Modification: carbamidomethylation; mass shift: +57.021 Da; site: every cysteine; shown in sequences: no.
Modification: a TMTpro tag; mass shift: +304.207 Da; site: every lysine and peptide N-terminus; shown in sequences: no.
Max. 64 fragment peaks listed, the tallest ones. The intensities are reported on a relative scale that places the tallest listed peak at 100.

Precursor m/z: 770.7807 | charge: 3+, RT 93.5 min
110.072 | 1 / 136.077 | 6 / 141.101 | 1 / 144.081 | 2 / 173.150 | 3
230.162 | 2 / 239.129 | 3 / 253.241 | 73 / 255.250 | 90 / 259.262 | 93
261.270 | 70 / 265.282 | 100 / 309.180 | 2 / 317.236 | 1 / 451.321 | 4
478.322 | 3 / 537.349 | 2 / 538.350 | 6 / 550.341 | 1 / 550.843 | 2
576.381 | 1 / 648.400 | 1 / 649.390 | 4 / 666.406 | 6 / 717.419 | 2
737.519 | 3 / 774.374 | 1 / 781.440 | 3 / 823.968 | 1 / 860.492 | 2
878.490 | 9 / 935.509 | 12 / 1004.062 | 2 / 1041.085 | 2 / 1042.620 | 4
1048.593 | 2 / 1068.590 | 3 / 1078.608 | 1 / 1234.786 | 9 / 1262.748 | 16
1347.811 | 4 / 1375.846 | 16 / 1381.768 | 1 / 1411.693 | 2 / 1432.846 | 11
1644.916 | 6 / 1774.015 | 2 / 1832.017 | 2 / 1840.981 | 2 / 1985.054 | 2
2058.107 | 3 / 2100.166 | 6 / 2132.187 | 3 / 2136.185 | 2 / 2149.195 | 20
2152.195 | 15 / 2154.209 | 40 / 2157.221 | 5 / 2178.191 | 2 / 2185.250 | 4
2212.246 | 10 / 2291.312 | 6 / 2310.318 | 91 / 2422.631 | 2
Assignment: KAFSGYLGPDQSK (90%)
Modifications: only the fixed ones; Chemical formula: C87[13C]21H171N19[15N]6O29; Calculated monoisotopic mass: 2309.3201 Da; Matched intensity: 25%; Bond coverage: 10 of 12
Identified fragments: 136.08 immonium Y | 451.32 y1 | 478.32 b3++ | 538.35 y2 | 550.34 b5++ | 648.40 y3-H2O | 649.39 y3-NH3 | 666.41 y3 | 737.52 b1 | 781.44 y4 | 860.49 y5-H2O | 878.49 y5 | 935.51 y6 | 1048.59 y7 | 1262.75 b6 | 1375.85 b7 | 1432.85 b8 | 1644.92 b10 | 2310.32 parent

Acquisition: Organism of origin: Cricetulus griseus. Digested with trypsin. Measured on timsTOF Pro.